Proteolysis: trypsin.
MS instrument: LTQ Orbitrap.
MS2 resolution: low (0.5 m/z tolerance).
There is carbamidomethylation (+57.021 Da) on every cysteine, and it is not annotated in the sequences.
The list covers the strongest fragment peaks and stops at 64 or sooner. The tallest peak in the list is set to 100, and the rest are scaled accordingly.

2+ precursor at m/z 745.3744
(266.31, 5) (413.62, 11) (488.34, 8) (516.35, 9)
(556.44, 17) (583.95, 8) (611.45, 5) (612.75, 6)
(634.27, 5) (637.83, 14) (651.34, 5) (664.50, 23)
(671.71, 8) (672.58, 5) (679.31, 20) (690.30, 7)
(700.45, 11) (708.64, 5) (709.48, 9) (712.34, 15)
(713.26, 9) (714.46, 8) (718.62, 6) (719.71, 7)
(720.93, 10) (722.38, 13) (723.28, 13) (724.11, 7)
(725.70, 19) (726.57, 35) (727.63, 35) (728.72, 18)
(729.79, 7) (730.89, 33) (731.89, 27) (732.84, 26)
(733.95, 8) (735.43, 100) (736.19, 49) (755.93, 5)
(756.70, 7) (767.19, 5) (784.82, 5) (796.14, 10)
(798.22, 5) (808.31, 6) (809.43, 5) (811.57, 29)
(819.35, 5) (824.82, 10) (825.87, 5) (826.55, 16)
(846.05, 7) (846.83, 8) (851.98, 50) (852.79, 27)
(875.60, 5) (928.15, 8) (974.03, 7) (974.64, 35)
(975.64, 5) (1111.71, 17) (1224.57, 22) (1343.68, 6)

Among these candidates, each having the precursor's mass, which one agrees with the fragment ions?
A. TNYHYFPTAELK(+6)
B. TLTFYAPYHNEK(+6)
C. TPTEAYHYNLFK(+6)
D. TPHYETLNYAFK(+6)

TNYHYFPTAELK(+6), candidate A.

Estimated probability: 99%
Peak assignments: [(974.64, "y8"), (811.57, "y7"), (664.50, "y6"), (1224.57, "b10"), (679.31, "b5"), (1111.71, "y9"), (556.44, "y9^2"), (826.55, "b6"), (637.83, "y10^2"), (516.35, "b4"), (488.34, "a4"), (651.34, "a5"), (266.31, "y2"), (975.64, "y8+i")]